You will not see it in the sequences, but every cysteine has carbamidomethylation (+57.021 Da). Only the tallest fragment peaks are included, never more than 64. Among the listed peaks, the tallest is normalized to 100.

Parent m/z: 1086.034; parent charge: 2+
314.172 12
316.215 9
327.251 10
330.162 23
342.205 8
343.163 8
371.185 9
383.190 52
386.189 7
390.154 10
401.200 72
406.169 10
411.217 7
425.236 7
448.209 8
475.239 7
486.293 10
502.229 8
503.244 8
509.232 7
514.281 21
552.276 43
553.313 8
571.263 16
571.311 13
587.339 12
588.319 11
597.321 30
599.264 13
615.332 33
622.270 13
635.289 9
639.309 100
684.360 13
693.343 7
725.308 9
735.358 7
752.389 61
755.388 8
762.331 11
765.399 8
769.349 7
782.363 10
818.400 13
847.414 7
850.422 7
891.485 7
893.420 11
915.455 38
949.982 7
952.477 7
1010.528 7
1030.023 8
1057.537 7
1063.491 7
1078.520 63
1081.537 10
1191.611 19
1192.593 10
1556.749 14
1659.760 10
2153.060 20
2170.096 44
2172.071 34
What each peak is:
552.28: y4
639.31: y5 +S
752.39: y6 +I
915.46: y7 +Y
1078.52: y8 +Y
1191.61: y9 +L
735.36: y11++ +DY
1556.75: y12 +S
330.16: b3 +SIE
401.20: b4 +A
514.28: b5 +L
615.33: b6 +T
383.19: b4-H2O
597.32: b6-H2O
684.36: b7-H2O
486.29: a5
587.34: a6
314.17: int IEA
406.17: int NQY
Leading candidate: SIEALTSDYLYYISNQYK
Reliability: 0.98
Mods: none
Theoretical neutral mass: 2170.0470 Da
Bond coverage: 11 of 17
From protein: Dipeptidyl peptidase 4 (Dpp4, P28843)
Protein's organism: Mus musculus
Precursor neutral mass: 2170.053 Da
Cleavage: one end was not made by the enzyme

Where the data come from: Species: Mus musculus. Experimental condition: material: sperm from caudal epididymis; time: 8 weeks old; multiplexed genotypes: Tmem232 knockout and wild type. The proteins had been digested by trypsin. For these measurements the instrument was timsTOF Pro. Processing: isotope clusters collapsed and converted to charge 1; other peaks left as measured.